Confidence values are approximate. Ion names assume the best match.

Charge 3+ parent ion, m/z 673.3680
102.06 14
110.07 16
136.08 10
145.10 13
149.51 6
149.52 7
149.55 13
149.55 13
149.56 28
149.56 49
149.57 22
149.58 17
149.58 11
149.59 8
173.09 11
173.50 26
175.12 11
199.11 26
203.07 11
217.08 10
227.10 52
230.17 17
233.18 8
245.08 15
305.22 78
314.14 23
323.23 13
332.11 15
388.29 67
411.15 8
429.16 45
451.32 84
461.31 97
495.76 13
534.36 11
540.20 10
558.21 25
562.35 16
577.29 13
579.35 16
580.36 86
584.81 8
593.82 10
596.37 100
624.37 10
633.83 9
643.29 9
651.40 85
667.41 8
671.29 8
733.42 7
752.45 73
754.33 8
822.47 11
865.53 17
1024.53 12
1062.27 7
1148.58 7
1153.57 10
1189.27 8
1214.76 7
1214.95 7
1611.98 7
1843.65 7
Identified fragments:
y1 451.32
y2 580.36
y3 651.40
y4 752.45
y5 865.53
b2 596.37
b4 822.47
b6 1024.53
b7 1153.57
b7++ 577.29
b8++ 633.83
y2-H2O 562.35
b2-NH3 579.35
internal PES 314.14
internal ESD 332.11
internal PESD 429.16
internal PESDE 558.21
internal PESDEL 671.29
imm E 102.06
imm Y 136.08
cleaved tag 305.22
Rank 1: YK[+304.2071]PESDELTAEK[+304.2071] (prob. 0.99)
Theoretical neutral mass: 2017.0865 Da | Precursor error: -2.1 ppm | Matched intensity: 51% | Backbone bonds with an ion: 8 of 11 | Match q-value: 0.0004

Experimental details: The sample was taken from Mus musculus. Peptides were produced with trypsin as the protease. For these measurements the instrument was Orbitrap Fusion and fragmentation was done by HCD.